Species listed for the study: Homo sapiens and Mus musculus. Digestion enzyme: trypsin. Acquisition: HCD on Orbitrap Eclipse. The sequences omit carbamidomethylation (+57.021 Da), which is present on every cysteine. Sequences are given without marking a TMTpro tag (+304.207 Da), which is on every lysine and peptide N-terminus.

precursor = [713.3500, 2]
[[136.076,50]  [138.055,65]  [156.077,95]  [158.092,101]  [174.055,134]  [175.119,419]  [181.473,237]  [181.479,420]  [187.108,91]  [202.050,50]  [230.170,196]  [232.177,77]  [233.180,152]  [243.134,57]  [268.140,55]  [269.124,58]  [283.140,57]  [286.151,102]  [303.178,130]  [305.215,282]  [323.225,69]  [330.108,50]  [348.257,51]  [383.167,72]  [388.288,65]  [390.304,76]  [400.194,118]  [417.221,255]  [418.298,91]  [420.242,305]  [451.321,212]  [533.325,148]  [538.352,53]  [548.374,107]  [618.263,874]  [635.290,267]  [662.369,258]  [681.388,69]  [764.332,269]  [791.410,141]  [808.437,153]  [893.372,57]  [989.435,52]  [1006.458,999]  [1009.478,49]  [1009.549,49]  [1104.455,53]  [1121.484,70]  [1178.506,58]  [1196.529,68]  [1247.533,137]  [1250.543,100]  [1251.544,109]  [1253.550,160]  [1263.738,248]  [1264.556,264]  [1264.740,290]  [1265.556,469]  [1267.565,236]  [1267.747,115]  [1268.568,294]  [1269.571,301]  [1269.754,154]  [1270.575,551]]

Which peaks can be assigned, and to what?
175.119: y1
303.178: y2
417.221: y3
635.290: y4
764.332: y5
893.372: y6
1006.458: y7
420.242: b1
533.325: b2
662.369: b3
791.410: b4
1009.478: b5
158.092: y1-NH3
286.151: y2-NH3
400.194: y3-NH3
618.263: y4-NH3
989.435: y7-NH3
305.215: tag ion

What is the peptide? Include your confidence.
DLEEW[+31.9898]NQR
ID confidence: 90%

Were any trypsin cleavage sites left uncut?
None.